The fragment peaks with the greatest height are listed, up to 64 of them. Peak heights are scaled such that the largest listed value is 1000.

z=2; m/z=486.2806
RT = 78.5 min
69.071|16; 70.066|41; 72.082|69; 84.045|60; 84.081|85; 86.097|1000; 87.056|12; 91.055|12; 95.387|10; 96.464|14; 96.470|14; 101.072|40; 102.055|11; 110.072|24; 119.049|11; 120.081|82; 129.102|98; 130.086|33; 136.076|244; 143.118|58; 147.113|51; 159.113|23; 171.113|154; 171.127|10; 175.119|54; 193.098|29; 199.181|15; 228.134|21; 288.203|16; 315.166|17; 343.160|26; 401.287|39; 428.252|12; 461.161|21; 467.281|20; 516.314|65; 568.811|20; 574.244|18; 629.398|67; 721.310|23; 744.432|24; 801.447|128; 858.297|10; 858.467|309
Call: LGGDLDLLR, very strong, 99%
Mods: none
Precursor mass error: +2.0 ppm
Share of listed intensity explained: 64%
Source protein: Uncharacterized protein (WBGene00273533, A0A2A6B617)
Protein positions: 115-123
Organism: Pristionchus pacificus
Peak assignments:
69.071|16 ?; 70.066|41 ?; 72.082|69 ?; 84.045|60 ?; 84.081|85 ?; 86.097|1000 imm(L/I); 87.056|12 ?; 91.055|12 ?; 95.387|10 ?; 96.464|14 ?; 96.470|14 ?; 101.072|40 ?; 102.055|11 ?; 110.072|24 ?; 119.049|11 ?; 120.081|82 ?; 129.102|98 ?; 130.086|33 ?; 136.076|244 ?; 143.118|58 a2; 147.113|51 ?; 159.113|23 ?; 171.113|154 b2; 171.127|10 ?; 175.119|54 y1; 193.098|29 ?; 199.181|15 ?; 228.134|21 b3; 288.203|16 y2; 315.166|17 a4; 343.160|26 b4; 401.287|39 y3; 428.252|12 ?; 461.161|21 ?; 467.281|20 ?; 516.314|65 y4; 568.811|20 ?; 574.244|18 ?; 629.398|67 y5; 721.310|23 ?; 744.432|24 y6; 801.447|128 y7; 858.297|10 ?; 858.467|309 y8

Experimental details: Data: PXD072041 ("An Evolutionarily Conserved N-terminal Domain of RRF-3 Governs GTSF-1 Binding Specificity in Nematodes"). Species in the dataset: Caenorhabditis briggsae and Pristionchus pacificus. Gravid adult lysate immunoprecipitation; short SDS-PAGE run, in-gel trypsin digestion, StageTip desalting; nano-LC C18 94 min gradient on Q Exactive Plus, top 10 data-dependent acquisition, label-free quantification with MaxQuant. Sample details: material: whole animals (gravid adults); genotype: wild type; treatment: IgG control (rabbit IgG); time: adult; extract: immunoprecipitation. The sample was digested using trypsin. Mass spectrometer Q Exactive Plus, fragmentation HCD.